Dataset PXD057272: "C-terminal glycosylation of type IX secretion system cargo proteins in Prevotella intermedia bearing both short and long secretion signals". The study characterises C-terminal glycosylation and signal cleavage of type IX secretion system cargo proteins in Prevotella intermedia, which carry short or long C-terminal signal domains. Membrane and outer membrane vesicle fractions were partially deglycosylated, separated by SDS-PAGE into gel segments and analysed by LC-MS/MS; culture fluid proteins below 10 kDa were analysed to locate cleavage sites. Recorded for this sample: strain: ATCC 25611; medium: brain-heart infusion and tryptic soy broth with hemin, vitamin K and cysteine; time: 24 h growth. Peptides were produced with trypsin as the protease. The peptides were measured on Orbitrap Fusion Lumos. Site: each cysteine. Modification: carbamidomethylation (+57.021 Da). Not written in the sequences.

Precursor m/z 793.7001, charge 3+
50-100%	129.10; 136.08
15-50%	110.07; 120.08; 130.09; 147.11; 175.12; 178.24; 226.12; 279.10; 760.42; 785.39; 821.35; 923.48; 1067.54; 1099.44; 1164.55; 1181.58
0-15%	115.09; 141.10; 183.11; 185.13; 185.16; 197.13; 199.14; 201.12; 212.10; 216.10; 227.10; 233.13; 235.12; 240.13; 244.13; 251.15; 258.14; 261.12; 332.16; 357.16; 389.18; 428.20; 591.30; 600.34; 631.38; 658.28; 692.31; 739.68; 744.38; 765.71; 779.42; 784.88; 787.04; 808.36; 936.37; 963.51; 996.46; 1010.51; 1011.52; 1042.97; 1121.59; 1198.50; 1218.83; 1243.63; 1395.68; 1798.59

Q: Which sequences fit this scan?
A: YPQMATEYDVNGSYENEKIK
Probability: 0.98

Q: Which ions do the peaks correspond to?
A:
y1	147.11
y5	631.38
y6	760.42
y7	923.48
y8	1010.51
y9	1067.54
y10	1181.58
y10²⁺	591.30
y12	1395.68
b2	261.12
b3	389.18
b6	692.31
b7	821.35
b9	1099.44
b10	1198.50
y1-H2O	129.10
y1-NH3	130.09
y10-NH3	1164.55
a2	233.13
internal PQM	357.16
internal PQMA	428.20
internal PQMATE	658.28
imm. Y	136.08
y8 M+1	1011.52

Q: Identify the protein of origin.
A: Peroxiredoxin (CTI18_03220, A0A2G8IA87), residues 105 to 124; the same sequence is also encoded elsewhere (other genes: 7).

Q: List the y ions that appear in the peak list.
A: y1, y5, y6, y7, y8, y9, y10 and y12.